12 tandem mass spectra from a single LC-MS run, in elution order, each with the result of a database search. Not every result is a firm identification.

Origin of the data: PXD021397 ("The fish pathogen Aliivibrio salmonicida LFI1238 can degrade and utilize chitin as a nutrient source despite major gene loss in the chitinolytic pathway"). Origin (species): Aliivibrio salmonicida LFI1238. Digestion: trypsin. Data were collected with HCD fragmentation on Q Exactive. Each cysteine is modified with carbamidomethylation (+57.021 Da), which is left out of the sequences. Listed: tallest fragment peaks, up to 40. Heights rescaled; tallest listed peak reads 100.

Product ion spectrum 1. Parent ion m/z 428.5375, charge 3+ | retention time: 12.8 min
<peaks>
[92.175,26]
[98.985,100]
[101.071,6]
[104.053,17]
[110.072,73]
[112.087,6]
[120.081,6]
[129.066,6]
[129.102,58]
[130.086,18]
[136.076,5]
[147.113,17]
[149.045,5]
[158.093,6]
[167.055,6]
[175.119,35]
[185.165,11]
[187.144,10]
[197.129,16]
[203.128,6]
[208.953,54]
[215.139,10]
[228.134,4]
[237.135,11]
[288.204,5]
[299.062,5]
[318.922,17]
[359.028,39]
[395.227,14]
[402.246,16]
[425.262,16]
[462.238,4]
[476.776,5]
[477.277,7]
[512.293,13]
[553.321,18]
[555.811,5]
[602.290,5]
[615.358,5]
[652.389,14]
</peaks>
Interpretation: MDM(ox)THVQHLR [possible]; M(ox)DMTHVQHLR [unlikely]
Identified fragments for the leading candidate:
ion	m/z
immonium H	110.072
y1+	175.119
y4+	553.321
immonium M	104.053
y3+	425.262
y5+	652.389
y6++	395.227
immonium Q	101.071
immonium R-NH3	112.087
y1-NH3+	158.093
y2+	288.204

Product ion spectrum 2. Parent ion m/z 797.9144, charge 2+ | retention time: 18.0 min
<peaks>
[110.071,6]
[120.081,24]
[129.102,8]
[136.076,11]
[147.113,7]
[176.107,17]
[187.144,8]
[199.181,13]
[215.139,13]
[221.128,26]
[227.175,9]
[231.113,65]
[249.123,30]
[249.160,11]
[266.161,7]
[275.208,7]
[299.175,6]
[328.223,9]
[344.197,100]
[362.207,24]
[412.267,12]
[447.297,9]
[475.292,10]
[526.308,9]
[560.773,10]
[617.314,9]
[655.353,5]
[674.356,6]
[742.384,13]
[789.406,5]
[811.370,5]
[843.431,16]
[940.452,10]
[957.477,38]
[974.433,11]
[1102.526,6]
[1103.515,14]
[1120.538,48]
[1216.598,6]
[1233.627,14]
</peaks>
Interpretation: FTLLYNTSENHKK [confident]
Stretches of unproven order: F1-T2
Identified fragments:
ion	m/z
b3-H2O+	344.197
b2-H2O+	231.113
y9+	1120.538
y8+	957.477
b2+	249.123
a2+	221.128
immonium F	120.081
b3+	362.207
y7+	843.431
y10+	1233.627
y9-NH3+	1103.515
internal-LL-CO	199.181
y6+	742.384
internal-TL	215.139
y3+	412.267
immonium Y	136.076
y8-NH3+	940.452
y9++	560.773
b4+	475.292
internal-TLL	328.223
y10++	617.314
a4+	447.297
y4+	526.308
internal-LL	227.175
y1-H2O+	129.102
internal-TL-CO	187.144
y2+	275.208
internal-HK	266.161
y1+	147.113
immonium H	110.071
y10-NH3+	1216.598
y9-H2O+	1102.526
p-NH3++	789.406
y5+	655.353

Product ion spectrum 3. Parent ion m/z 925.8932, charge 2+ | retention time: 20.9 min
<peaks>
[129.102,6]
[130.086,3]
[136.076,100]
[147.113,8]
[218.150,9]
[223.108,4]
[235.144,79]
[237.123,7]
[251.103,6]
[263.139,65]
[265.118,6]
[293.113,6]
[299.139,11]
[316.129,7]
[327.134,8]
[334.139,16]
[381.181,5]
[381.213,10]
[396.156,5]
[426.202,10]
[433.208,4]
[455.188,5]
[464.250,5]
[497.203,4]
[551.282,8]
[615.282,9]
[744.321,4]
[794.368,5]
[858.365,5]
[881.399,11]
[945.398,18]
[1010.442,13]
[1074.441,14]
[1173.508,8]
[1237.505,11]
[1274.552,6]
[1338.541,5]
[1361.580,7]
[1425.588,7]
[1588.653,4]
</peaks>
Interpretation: VYYSTYESNESM(ox)YAK [confident]
Stretches of unproven order: V1-Y2, S11-M12
Identified fragments:
ion	m/z
immonium Y	136.076
a2+	235.144
b2+	263.139
y8+	945.398
y9+	1074.441
y9-CH4SO+	1010.442
y8-CH4SO+	881.399
internal-YY-CO	299.139
y10+	1237.505
b3+	426.202
y3+	381.213
y5+	615.282
y2+	218.150
y10-CH4SO+	1173.508
y5-CH4SO+	551.282
y1+	147.113
internal-YY	327.134
y12+	1425.588
y12-CH4SO+	1361.580
internal-TY-CO	237.123
internal-TY	265.118
y11-CH4SO+	1274.552
internal-YE	293.113
internal-YS	251.103
y1-H2O+	129.102
y11+	1338.541
y4-CH4SO+	464.250
y7+	858.365
y7-CH4SO+	794.368
y13+	1588.653
y6+	744.321
internal-YS-CO	223.108
y1-NH3+	130.086

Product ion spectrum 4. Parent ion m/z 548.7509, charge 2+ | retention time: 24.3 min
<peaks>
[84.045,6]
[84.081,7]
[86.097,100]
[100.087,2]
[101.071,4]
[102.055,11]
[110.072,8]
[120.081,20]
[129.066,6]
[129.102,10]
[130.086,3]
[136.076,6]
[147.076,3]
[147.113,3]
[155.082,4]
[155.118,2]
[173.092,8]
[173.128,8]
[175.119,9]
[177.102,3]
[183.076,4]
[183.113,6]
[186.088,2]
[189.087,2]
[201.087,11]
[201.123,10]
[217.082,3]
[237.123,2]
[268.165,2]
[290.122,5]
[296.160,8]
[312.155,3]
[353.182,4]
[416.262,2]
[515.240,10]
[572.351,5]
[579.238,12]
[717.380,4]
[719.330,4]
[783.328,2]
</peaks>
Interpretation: EALGFPM(ox)CR [confident]
Stretches of unproven order: E1-A2, G4-F5, P6-C8
Identified fragments:
ion	m/z
immonium L/I	86.097
immonium F	120.081
y4+	579.238
b2+	201.087
a1+	102.055
y4-CH4SO+	515.240
y1+	175.119
a2+	173.092
b3-H2O+	296.160
immonium E-H2O	84.045
y4++	290.122
b4-H2O+	353.182
y6-CH4SO+	719.330
b2-H2O+	183.076
y6+	783.328

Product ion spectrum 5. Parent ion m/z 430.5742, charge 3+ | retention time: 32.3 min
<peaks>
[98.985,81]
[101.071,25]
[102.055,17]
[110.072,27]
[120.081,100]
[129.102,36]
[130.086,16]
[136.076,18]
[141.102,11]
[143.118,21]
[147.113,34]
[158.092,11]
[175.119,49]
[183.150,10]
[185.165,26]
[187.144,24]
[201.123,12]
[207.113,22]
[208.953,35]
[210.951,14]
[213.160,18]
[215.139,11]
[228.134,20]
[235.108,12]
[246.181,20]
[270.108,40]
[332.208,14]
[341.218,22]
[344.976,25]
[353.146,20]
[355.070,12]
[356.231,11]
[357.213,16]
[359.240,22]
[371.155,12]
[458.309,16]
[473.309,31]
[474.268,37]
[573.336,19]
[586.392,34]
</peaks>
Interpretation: FSPGDTVIVQVK [probable]
Stretches of unproven order: F1-S2, P3-V7, V9-Q10
Identified fragments:
ion	m/z
immonium F	120.081
internal-PGD	270.108
y1-H2O+	129.102
y5+	586.392
y1+	147.113
y4+	473.309
immonium Q	101.071
a2+	207.113
internal-IVQ	341.218
y2+	246.181
y3-NH3+	357.213
y1-NH3+	130.086
internal-PGDT	371.155
b2+	235.108
y3-H2O+	356.231

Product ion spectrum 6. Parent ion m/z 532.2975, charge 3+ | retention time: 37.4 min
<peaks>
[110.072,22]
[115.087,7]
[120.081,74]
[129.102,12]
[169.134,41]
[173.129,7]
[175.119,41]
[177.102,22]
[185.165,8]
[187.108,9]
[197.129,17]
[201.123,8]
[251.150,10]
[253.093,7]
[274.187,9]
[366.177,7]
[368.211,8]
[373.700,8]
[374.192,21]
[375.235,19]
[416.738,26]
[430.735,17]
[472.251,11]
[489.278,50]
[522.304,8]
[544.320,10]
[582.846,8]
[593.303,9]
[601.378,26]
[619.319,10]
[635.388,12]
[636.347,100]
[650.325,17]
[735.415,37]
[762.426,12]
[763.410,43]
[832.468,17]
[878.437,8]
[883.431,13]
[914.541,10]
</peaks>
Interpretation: GGQVHLGLPVFNTVR with an M+1 precursor [probable]
Stretches of unproven order: G1-L8
Identified fragments:
ion	m/z
y5+	636.347
immonium F	120.081
y4+	489.278
y1+	175.119
internal-PV-CO	169.134
y6+	735.415
y7++	416.738
immonium H	110.072
y3+	375.235
internal-PV	197.129
y7+	832.468
b8+	762.426
y4-NH3+	472.251
internal-HL	251.150
y5-NH3+	619.319
y2+	274.187
internal-TV	201.123
y6++	368.211
internal-TV-CO	173.129

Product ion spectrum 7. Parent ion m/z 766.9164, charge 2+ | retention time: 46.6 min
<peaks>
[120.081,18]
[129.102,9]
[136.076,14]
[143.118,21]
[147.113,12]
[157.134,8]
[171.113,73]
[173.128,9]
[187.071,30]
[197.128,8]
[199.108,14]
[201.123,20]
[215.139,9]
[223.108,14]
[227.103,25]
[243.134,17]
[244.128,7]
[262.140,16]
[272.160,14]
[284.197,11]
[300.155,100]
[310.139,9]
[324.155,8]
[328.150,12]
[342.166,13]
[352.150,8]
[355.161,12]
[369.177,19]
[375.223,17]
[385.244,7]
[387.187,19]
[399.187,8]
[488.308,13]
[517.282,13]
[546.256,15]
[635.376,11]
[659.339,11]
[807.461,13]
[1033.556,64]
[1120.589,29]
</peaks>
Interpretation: LGELSPETAFILDK [confident]
Stretches of unproven order: L1-G2, P6-E7, T8-A9
Identified fragments:
ion	m/z
b3+	300.155
b2+	171.113
y9+	1033.556
internal-GE	187.071
y10+	1120.589
internal-PE	227.103
a2+	143.118
internal-LS	201.123
internal-GELS	387.187
immonium F	120.081
internal-EL	243.134
y3+	375.223
y2+	262.140
internal-PETAF	546.256
internal-PE-CO	199.108
a3+	272.160
y4+	488.308
y9++	517.282
y7+	807.461
internal-PET	328.150
y1+	147.113
internal-PETAFI	659.339
y5+	635.376
internal-LS-CO	173.128
internal-EL-CO	215.139
y1-H2O+	129.102
internal-PET-H2O	310.139
internal-PETA	399.187
y2-H2O+	244.128

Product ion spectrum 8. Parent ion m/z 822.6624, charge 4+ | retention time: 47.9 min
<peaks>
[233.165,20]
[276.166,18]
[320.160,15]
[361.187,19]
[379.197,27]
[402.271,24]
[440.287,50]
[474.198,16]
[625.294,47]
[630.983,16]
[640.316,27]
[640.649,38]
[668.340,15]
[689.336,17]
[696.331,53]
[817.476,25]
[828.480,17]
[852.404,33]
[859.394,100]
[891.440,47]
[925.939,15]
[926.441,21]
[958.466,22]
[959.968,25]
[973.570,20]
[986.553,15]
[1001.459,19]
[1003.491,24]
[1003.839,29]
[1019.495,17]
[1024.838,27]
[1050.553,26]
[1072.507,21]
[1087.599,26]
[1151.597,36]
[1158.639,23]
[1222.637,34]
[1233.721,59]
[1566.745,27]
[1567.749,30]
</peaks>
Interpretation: SKYELEQYRQELVDHFATSATM(ox)LEALAK [probable]
Stretches of unproven order: S1-K2, E4-D14, S19-E24, A25-K28
Identified fragments:
ion	m/z
b14++	891.440
b15+++ isotope	640.649
y11+	1151.597
y12+	1222.637
y26+++	1024.838
b3+	379.197
b15+++	640.316
y10+	1050.553
y11-CH4SO+	1087.599
b15++	959.968
y4+	402.271
y12-CH4SO+	1158.639
b3-H2O+	361.187
b16+++	689.336
y8-CH4SO+	828.480
internal-FAT	320.160
y10-CH4SO+	986.553

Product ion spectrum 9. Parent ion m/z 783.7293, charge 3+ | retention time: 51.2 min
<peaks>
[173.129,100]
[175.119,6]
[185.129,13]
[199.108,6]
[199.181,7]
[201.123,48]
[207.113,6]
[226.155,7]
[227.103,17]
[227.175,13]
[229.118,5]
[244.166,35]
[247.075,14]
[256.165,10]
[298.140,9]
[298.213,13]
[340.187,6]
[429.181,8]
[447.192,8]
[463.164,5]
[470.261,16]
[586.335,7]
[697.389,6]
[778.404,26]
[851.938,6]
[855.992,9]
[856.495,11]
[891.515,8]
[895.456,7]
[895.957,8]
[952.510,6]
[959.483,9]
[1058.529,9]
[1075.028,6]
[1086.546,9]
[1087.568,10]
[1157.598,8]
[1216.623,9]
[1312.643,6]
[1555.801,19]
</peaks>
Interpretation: TVMDISFPEIEKFDNLPEPK [confident]
Stretches of unproven order: T1-V2, M3-D4, P8-I10, E11-K12, F13-D14, N15-L16, P17-E18, P19-K20
Identified fragments:
ion	m/z
a2+	173.129
b2+	201.123
y2+	244.166
y13++	778.404
y13+	1555.801
internal-PE	227.103
y4+	470.261
internal-MD	247.075
y8+	959.483
y10+	1216.623
b4+	447.192
y15++ isotope	895.957
b4-H2O+	429.181
y2-H2O+	226.155
y15++	895.456
y6+	697.389
y14++	851.938
internal-PE-CO	199.108
y18++	1075.028
internal-PEI	340.187
internal-DI	229.118

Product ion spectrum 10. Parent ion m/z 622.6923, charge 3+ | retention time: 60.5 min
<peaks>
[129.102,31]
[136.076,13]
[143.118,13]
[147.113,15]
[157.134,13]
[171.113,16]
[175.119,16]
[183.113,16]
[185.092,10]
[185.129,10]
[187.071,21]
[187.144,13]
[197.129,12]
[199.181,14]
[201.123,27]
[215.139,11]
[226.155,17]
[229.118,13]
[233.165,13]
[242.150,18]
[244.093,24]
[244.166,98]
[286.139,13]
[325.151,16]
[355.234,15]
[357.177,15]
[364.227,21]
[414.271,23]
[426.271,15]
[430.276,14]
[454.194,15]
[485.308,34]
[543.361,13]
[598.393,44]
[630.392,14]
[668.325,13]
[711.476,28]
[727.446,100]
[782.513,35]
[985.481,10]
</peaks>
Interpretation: EVNELTLGEVAIIAGLPK [confident]
Stretches of unproven order: E1-V2, N3-E9, G15-L16
Identified fragments:
ion	m/z
y2+	244.166
y6+	598.393
y8+	782.513
y5+	485.308
y1-H2O+	129.102
y7+	711.476
a2+	201.123
internal-NE	244.093
y4+	414.271
internal-GE	187.071
internal-IAG	242.150
y2-H2O+	226.155
b3-H2O+	325.151
internal-LG	171.113
internal-IIAG	355.234
b4-H2O+	454.194
y1+	147.113
internal-NEL	357.177
internal-AI-CO	157.134
internal-LT-CO	187.144
internal-GEV	286.139
b6-H2O+	668.325
b2+	229.118
internal-LG-CO	143.118
internal-LT-H2O	197.129
internal-LT	215.139
b9+	985.481
internal-AI	185.129

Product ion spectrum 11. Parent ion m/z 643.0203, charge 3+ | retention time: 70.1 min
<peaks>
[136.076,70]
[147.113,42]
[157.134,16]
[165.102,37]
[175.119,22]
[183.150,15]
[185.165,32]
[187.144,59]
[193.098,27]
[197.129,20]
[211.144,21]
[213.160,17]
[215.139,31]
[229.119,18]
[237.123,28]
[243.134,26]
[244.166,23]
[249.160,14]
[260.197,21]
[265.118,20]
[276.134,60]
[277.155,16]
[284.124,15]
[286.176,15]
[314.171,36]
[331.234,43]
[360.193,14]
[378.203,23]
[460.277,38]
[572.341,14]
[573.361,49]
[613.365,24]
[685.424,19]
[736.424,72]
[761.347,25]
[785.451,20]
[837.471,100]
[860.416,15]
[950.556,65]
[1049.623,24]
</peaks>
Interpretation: FQSTIDSVVLTYLEALK [confident]
Stretches of unproven order: F1-Q2, S3-V8
Identified fragments:
ion	m/z
y7+	837.471
y6+	736.424
immonium Y	136.076
y8+	950.556
b2+	276.134
internal-TI-CO	187.144
y5+	573.361
y3+	331.234
y1+	147.113
y4+	460.277
internal-LEA	314.171
internal-VL-CO	185.165
internal-TI	215.139
internal-TY-CO	237.123
internal-LE	243.134
b7-H2O+	761.347
y9+	1049.623
internal-LTY	378.203
y2+	260.197
internal-TI-H2O	197.129
internal-TY	265.118
internal-ID	229.119
internal-VL	213.160
internal-YL	277.155
b8-H2O+	860.416
internal-SVV	286.176
internal-YL-CO	249.160
internal-LTY-H2O	360.193

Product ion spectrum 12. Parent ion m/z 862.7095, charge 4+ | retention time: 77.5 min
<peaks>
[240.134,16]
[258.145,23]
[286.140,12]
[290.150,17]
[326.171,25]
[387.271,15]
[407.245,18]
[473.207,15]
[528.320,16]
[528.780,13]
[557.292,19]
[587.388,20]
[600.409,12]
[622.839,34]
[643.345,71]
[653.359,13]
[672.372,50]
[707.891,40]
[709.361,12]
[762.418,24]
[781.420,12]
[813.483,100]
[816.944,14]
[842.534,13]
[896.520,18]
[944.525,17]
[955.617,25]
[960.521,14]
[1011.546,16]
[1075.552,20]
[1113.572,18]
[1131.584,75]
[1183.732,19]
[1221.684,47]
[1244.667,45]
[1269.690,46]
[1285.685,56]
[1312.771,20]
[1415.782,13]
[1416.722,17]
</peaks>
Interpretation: FPLGISFPAGSGLVAFAAATGVMPLDM(ox)PESILVR [probable]
Stretches of unproven order: F1-I5, S6-F7, P8-G12, V14-V22, P24-L25, P28-E29, S30-I31, L32-R34
Identified fragments:
ion	m/z
y7+	813.483
b12+	1131.584
y11++	643.345
y11+	1285.685
y11-CH4SO+	1221.684
b13+	1244.667
internal-PLD	326.171
b7+	762.418
internal-GIS	258.145
y5+	587.388
y9+	1075.552
y7++	407.245
y8-CH4SO+	896.520
b12-H2O+	1113.572
internal-AFA	290.150
y12+	1416.722
y9-CH4SO+	1011.546
b5+	528.320
internal-GIS-H2O	240.134
y3+	387.271
internal-PLDM(ox)	473.207
y8+	960.521